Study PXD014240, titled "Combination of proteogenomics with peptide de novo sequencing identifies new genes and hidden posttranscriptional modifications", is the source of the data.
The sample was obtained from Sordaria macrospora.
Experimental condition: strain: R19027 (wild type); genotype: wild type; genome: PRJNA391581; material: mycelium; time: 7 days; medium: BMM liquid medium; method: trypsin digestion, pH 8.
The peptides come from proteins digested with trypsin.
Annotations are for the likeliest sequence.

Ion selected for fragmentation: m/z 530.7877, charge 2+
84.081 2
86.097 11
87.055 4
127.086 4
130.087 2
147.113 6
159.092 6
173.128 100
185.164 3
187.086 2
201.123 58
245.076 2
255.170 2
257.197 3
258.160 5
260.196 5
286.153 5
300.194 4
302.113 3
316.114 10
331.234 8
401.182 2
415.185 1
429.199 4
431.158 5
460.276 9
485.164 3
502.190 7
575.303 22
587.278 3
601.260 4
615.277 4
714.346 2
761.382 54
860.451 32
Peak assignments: y1 = 147.113; y2 = 260.196; y3 = 331.234; y4 = 460.276; y5 = 575.303; y6 = 761.382; y7 = 860.451; b2 = 201.123; b3 = 300.194; y1-NH3 = 130.087; a2 = 173.128; int DE = 245.076; int VW-CO = 258.160; int VW = 286.153; int WD = 302.113; int DEA = 316.114; int VWD = 401.182; int DEAL = 429.199; int WDE = 431.158; int WDEA = 502.190; imm. K-NH3 = 84.081; imm. L/I = 86.097; imm. W = 159.092
Matches:
* SLVWDEALK (prob. 99%)
Modifications: none
Molecular formula: C49H77N11O15
Theoretical neutral mass: 1059.5601 Da
Protein: Catalase (SMACR_04557, A0A8S8ZIV8)
Neutral mass: 1059.561 Da
Specificity: one end was not made by the enzyme
Residues whose order the peaks leave open: S1-L2